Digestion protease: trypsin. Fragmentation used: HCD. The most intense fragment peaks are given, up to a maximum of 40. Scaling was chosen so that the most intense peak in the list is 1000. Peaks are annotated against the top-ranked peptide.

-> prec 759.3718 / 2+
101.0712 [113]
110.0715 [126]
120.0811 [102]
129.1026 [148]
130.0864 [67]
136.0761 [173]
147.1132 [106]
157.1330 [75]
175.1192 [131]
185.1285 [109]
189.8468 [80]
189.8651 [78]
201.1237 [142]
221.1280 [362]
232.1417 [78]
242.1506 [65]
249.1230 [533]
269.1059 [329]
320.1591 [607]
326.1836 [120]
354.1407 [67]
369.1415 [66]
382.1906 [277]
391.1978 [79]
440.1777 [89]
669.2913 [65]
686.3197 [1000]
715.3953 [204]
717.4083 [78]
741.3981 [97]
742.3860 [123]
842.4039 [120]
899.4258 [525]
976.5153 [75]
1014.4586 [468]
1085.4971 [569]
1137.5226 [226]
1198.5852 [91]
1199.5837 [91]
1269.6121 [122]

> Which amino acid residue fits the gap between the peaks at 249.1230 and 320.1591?
A difference of 71.0361 is observed; it matches alanine (A), residue mass 71.0371.

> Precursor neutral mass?
With 1.00728 as the proton mass, (m/z − 1.00728) × 2 = 1516.729 Da.

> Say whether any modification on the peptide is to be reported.
Negative.

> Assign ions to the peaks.
y1 +R = 175.12; y2 +G = 232.14; y6 = 686.32; y8 +GV = 842.40; y9 +G = 899.43; y10 +D = 1014.46; y11 +A = 1085.50; y12 +L = 1198.59; y13 +A = 1269.61; b2 +TF = 249.12; b3 +A = 320.16; y6-NH3 = 669.29; a2 = 221.13; internal AL-CO = 157.13; internal AL = 185.13; immonium F = 120.08; y12+i = 1199.58

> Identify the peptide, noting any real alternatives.
TFALADGGVPNNEGR (confidence 99%)